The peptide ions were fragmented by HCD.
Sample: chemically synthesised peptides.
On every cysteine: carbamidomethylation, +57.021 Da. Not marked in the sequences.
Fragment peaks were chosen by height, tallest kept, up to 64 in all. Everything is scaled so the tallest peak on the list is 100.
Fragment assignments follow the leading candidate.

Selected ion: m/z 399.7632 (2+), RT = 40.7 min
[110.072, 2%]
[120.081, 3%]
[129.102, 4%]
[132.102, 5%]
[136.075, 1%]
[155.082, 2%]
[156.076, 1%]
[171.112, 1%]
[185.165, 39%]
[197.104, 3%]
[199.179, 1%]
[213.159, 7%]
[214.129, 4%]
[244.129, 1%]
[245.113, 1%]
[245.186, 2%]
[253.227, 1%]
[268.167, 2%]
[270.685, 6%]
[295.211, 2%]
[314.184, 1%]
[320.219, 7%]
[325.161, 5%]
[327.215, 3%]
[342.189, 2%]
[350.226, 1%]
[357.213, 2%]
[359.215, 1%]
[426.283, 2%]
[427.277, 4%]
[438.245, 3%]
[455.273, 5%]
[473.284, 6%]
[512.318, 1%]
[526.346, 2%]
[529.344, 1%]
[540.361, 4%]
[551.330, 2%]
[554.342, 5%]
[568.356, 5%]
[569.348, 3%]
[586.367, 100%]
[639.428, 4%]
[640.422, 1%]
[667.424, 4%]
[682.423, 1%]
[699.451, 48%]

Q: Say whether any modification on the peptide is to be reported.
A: No, there is none to report.

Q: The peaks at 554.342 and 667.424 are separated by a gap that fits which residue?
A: That is a gap of 113.082, so it matches leucine or isoleucine (L/I) (residue mass 113.084).

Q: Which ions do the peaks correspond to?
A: 132.10 y1, 245.19 y2, 529.34 y4, 586.37 y5, 699.45 y6, 350.23 y6^2, 213.16 b2, 426.28 b4, 554.34 b5, 667.42 b6, 512.32 y4-NH3, 682.42 y6-NH3, 185.17 a2, 526.35 a5, 639.43 a6, 171.11 int LG, 214.13 int GR, 327.22 int LGR, 342.19 int GRQ, 455.27 int LGRQ

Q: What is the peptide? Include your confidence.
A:
- VLGRQLI (0.99)